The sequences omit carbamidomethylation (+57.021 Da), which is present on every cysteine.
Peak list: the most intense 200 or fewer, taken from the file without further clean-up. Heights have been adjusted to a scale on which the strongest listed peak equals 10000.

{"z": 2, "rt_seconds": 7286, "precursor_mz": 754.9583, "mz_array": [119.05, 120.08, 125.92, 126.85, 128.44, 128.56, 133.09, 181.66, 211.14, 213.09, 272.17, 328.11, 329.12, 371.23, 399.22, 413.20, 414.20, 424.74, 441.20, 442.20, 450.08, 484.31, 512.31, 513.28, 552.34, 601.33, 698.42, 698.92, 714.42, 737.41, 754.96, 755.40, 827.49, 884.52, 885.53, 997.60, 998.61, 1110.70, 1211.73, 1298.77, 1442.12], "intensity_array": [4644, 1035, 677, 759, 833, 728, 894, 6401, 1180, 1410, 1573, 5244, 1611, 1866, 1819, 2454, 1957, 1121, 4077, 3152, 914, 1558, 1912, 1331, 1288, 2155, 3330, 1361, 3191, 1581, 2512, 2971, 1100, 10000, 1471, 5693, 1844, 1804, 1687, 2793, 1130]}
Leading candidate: IPSTLLGLLSEIPR - 0.99
Modified residues: none
Theoretical neutral mass: 1507.8974 Da
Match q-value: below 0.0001
Protein match: Anti-sigma-E factor RseA (rseA, L0T905)
Location: 95-108
Protein's organism: Mycobacterium tuberculosis
Observed mass: 1507.902 Da
Residues whose order the peaks leave open: S10-I12, P13-R14
Identified fragments: 272.17 y2+, 601.33 y5+, 714.42 y6+, 827.49 y7+, 884.52 y8+, 997.60 y9+, 1110.70 y10+, 1211.73 y11+, 1298.77 y12+, 698.42 y13++, 211.14 b2+, 399.22 b4+, 512.31 b5+, 371.23 a4+, 484.31 a5+, 754.96 prec++, 698.92 y13++ M+1, 885.53 y8+ M+1, 998.61 y9+ M+1

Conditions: The biological source of the sample is Mycobacterium tuberculosis H37Rv. Peptides were produced with trypsin as the protease. Measured on Orbitrap Eclipse.